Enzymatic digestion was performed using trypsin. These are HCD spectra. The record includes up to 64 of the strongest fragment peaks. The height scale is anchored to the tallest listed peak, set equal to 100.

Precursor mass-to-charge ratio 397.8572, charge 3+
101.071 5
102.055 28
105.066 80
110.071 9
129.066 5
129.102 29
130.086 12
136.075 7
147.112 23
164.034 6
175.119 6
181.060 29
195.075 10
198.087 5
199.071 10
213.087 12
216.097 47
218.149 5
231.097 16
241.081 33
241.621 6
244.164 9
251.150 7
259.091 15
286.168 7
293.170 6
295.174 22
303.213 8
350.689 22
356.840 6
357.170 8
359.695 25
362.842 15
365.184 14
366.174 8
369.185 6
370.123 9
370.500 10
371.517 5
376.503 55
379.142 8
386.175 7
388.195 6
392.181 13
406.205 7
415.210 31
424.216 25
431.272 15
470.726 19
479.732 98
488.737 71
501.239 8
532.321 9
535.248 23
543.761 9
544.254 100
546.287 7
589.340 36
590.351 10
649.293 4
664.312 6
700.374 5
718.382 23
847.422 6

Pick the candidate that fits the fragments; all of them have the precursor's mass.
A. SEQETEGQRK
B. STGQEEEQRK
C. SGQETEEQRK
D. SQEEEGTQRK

D, peptide SQEEEGTQRK. Matched b and y ions stand at 7 for A, 3 for B, 3 for C and 12 for D.

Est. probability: 0.99
Explained peaks:
101.071 Q immonium
102.055 E immonium
129.102 y1-H2O
130.086 y1-NH3
147.112 y1
198.087 b2-H2O
199.071 b2-NH3
216.097 b2
231.097 internal-EE-CO
241.081 internal-EE-H2O
259.091 internal-EE
286.168 y5-H2O++
295.174 y5++
303.213 y2
350.689 y6-H2O++
359.695 y6++
392.181 precursor-NH3+++
415.210 y7-H2O++
424.216 y7++
431.272 y3
479.732 y8-H2O++
488.737 y8++
532.321 y4
543.761 y9-H2O++
544.254 y9-NH3++
589.340 y5
700.374 y6-H2O
718.382 y6
847.422 y7